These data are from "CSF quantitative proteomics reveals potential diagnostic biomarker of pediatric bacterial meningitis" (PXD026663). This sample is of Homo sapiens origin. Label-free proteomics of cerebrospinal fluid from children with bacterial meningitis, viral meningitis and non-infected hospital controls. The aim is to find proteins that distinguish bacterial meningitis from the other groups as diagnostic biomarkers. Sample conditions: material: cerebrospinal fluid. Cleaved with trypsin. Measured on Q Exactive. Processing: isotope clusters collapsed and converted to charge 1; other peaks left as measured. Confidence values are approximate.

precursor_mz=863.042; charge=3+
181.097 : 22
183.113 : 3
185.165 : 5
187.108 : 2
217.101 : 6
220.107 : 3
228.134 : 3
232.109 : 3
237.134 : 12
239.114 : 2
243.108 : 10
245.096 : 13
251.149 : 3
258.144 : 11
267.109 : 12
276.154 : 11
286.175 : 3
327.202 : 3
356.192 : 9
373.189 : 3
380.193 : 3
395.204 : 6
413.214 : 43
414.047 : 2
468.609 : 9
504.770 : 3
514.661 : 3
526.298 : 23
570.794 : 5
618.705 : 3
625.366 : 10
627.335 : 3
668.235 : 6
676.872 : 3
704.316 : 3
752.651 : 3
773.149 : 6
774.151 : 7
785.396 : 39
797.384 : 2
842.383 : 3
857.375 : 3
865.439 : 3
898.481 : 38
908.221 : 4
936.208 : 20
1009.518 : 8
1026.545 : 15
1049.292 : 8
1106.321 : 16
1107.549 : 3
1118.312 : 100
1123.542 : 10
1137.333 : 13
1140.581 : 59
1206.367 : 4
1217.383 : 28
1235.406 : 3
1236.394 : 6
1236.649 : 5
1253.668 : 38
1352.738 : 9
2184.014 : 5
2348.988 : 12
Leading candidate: M[+15.9949]PC[+57.0215]AEDYLSVVLNQLC[+57.0215]VLHEK + an iron(III) ion in place of three protons (+52.911 Da) (site open)
Probability: 0.70
Lower-ranked matches: MP[+15.9949]C[+57.0215]AEDYLSVVLNQLC[+57.0215]VLHEK, carrying an iron(III) ion in place of three protons (+52.911 Da) at an undetermined site (0.20)
The site of the modification is ambiguous.
Protein match: Albumin (ALB, P02768)
Position in protein: 470-490
Identified fragments (first sequence):
181.097 : 22 = b2-CH4SO
183.113 : 3 = ?
185.165 : 5 = ?
187.108 : 2 = internal SV
217.101 : 6 = a2
220.107 : 3 = ?
228.134 : 3 = internal LN
232.109 : 3 = ?
237.134 : 12 = ?
239.114 : 2 = internal HE-CO
243.108 : 10 = internal NQ
245.096 : 13 = b2
251.149 : 3 = internal LH
258.144 : 11 = y2-H2O
267.109 : 12 = internal HE
276.154 : 11 = y2
286.175 : 3 = internal SVV
327.202 : 3 = internal VLN
356.192 : 9 = internal LNQ
373.189 : 3 = internal LC[+57.0215]V
380.193 : 3 = internal LHE
395.204 : 6 = y3-H2O
413.214 : 43 = y3
414.047 : 2 = ?
468.609 : 9 = ?
504.770 : 3 = y8-H2O^2
514.661 : 3 = ?
526.298 : 23 = y4
570.794 : 5 = y9^2
618.705 : 3 = ?
625.366 : 10 = y5
627.335 : 3 = y10^2
668.235 : 6 = ?
676.872 : 3 = y11^2
704.316 : 3 = ?
752.651 : 3 = ?
773.149 : 6 = b6
774.151 : 7 = ?
785.396 : 39 = y6
797.384 : 2 = ?
842.383 : 3 = ?
857.375 : 3 = precursor-NH3^3
865.439 : 3 = ?
898.481 : 38 = y7
908.221 : 4 = ?
936.208 : 20 = b7
1009.518 : 8 = y8-NH3
1026.545 : 15 = y8
1049.292 : 8 = b8
1106.321 : 16 = ?
1107.549 : 3 = ?
1118.312 : 100 = b9-H2O
1123.542 : 10 = ?
1137.333 : 13 = ?
1140.581 : 59 = y9
1206.367 : 4 = ?
1217.383 : 28 = b10-H2O
1235.406 : 3 = b10
1236.394 : 6 = ?
1236.649 : 5 = y10-NH3
1253.668 : 38 = y10
1352.738 : 9 = y11
2184.014 : 5 = ?
2348.988 : 12 = ?